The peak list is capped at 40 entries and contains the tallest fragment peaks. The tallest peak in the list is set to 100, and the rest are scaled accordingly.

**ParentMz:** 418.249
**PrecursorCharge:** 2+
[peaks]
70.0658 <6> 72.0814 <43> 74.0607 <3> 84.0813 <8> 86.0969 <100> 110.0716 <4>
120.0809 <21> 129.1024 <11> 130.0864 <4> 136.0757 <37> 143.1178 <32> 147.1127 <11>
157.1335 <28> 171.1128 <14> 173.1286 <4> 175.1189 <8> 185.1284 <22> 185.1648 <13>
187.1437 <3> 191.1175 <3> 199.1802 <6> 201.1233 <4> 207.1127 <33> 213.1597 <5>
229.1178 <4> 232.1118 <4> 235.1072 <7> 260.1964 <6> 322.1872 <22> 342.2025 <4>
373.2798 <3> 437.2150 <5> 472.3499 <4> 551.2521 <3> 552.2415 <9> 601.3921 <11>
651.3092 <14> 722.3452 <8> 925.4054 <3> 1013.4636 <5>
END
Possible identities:
#1 AYEVLLK, probability 98%
PTMs: none
Chemical formula: C40H66N8O11
Explained intensity: 58%
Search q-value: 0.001
Neutral mass: 834.483 Da
Ion assignments: y1 = 147.1127, y2 = 260.1964, y3 = 373.2798, y4 = 472.3499, y5 = 601.3921, b2 = 235.1072, y1-H2O = 129.1024, y1-NH3 = 130.0864, a2 = 207.1127, VL-CO internal = 185.1648, EV-CO internal = 201.1233, VL internal = 213.1597, EV internal = 229.1178, EVL internal = 342.2025, immonium V = 72.0814, immonium K-NH3 = 84.0813, immonium L/I = 86.0969, immonium Y = 136.0757

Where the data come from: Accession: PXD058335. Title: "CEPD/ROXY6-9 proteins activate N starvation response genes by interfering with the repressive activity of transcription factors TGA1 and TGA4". The sample analysed here came from Arabidopsis thaliana. Experimental condition: strain: Col-0; material: root; treatment: biotin 150 µM, 1 h; extract: streptavidin pull-down of biotinylated proteins. Digestion was done with trypsin. Instrument = Q Exactive HF. Peaks come from MaxQuant's processed lists, in which most multiply charged fragments are given as 1+.